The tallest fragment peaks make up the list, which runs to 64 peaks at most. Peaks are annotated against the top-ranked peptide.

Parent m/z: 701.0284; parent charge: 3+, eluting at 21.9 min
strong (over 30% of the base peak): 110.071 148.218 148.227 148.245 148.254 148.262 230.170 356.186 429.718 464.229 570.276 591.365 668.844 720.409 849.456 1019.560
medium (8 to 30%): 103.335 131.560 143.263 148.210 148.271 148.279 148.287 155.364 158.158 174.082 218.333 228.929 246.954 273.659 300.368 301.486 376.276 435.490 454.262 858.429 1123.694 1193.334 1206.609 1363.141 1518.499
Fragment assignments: y1 = 376.276; y3 = 591.365; y4 = 720.409; y5 = 849.456; y7 = 1019.560; b2 = 454.262; b4 2+ = 356.186; b5 = 858.429; b5 2+ = 429.718; b8 2+ = 570.276; b6-H2O 2+ = 464.229; Imm-H = 110.071; cleaved tag = 230.170
Best hit: (tmt)-SHQEFSHGLEESQK(tmt)
P(correct): 99%
Mods: a TMT 6/10/11-plex tag on the N-terminus and a TMT 6/10/11-plex tag on K14
Chemical formula: C85[13C]8H143N23[15N]2O30
Calculated monoisotopic mass: 2100.0642 Da
Matched intensity: 41%
Bond coverage: 9 of 13
Protein match: Clarin 3 (CLRN3, A0ABI7X139)
Residues: 78-91
Neutral mass: 2100.063 Da
Order taken from the database: S1-H2, Q3-E4, S6-H7, S12-Q13

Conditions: In terms of species, the sample is from Felis catus. Recorded for this sample: material: kidney medulla. For digestion, trypsin was used. Instrument = Orbitrap Fusion Lumos.